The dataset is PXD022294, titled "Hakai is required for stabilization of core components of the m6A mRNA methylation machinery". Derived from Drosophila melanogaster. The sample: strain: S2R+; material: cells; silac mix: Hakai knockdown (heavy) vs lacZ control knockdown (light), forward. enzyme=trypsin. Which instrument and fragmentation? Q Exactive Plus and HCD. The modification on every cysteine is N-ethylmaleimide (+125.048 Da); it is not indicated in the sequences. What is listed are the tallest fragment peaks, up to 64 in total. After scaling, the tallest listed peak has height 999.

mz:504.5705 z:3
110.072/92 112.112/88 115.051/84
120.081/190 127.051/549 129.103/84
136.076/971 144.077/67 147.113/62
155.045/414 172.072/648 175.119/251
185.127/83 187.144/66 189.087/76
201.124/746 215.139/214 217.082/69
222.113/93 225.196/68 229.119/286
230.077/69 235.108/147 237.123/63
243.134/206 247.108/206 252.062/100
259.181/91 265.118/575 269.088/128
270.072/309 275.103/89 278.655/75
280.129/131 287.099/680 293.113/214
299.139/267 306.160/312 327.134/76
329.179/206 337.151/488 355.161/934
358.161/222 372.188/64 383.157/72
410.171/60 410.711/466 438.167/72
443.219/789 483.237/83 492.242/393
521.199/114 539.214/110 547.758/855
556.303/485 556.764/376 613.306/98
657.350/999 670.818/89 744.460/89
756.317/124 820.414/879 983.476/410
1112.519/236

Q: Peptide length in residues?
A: 12 amino acid residues.

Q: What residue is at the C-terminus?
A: Arginine [R].

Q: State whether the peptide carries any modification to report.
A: None.

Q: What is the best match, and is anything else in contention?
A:
* GNDIEYYTIHMR	99%

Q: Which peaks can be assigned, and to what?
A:
175.119	y1
306.160	y2
443.219	y3
222.113	y3 2+
556.303	y4
278.655	y4 2+
657.350	y5
329.179	y5 2+
820.414	y6
410.711	y6 2+
983.476	y7
492.242	y7 2+
1112.519	y8
556.764	y8 2+
613.306	y9 2+
670.818	y10 2+
172.072	b2
287.099	b3
483.237	y7-H2O 2+
547.758	y8-H2O 2+
155.045	b2-NH3
269.088	b3-H2O
270.072	b3-NH3
383.157	b4-NH3
144.077	a2
187.144	int(TI-CO)
201.124	int(DI-CO)
215.139	int(TI)
229.119	int(DI)
230.077	int(ND)
237.123	int(YT-CO)
243.134	int(IE)
247.108	int(YT-H2O)
265.118	int(YT)
275.103	int(EY-H2O)
293.113	int(EY)
299.139	int(YY-CO)
327.134	int(YY)
358.161	int(DIE)
110.072	imm H
136.076	imm Y

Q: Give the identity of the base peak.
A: The peak at m/z 657.350 belongs to y5, i.e. the last 5 residues (TIHMR), charge 1+.

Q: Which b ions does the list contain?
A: b2 and b3.